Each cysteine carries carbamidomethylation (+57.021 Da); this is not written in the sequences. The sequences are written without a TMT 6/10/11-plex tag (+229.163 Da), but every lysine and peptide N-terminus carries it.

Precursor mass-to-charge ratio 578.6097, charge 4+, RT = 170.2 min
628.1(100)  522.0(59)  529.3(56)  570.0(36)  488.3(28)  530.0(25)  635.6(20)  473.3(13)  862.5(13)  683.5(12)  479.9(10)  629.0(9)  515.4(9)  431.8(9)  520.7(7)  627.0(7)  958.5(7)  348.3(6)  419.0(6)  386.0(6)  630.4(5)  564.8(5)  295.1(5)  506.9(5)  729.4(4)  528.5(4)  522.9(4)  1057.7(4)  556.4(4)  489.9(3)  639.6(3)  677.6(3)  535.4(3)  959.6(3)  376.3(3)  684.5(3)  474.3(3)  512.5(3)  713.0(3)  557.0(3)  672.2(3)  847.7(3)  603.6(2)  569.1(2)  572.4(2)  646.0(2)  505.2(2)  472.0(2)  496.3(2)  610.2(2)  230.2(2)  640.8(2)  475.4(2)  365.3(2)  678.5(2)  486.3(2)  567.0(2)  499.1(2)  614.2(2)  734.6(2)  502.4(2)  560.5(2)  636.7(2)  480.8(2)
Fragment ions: y(1) (376.3), y(2) (473.3), y(2) M+1 (474.3), b(7)²⁺ (479.9), y(5)²⁺ (522.0), b(8)²⁺ (529.3), b(9)-H2O²⁺ (570.0), y(7)²⁺ (628.1), b(4) (630.4), b(10)²⁺ (635.6), y(8)²⁺ (677.6), b(5) (729.4), b(12)²⁺ (862.5), b(7) (958.5), b(7) M+1 (959.6), b(8) (1057.7)
Sequence: LSTVVDNVVLPKDPK
Match confidence: 0.99
Modified residues: only the fixed ones | Elemental formula: C97[13C]12H186N21[15N]3O29 | Monoisotopic mass: 2310.4131 Da | Precursor mass error: -1.5 ppm | Bonds covered: 8 of 14 | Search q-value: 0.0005 | Observed mass: 2310.410 Da | Peptide ends: one end was not made by the enzyme

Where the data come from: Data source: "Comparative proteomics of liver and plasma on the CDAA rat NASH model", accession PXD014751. Source species: Rattus norvegicus. Proteins were proteolysed with trypsin. Fragmentation: CID; instrument: Orbitrap Fusion Lumos. MS2 resolution: low (0.5 m/z tolerance).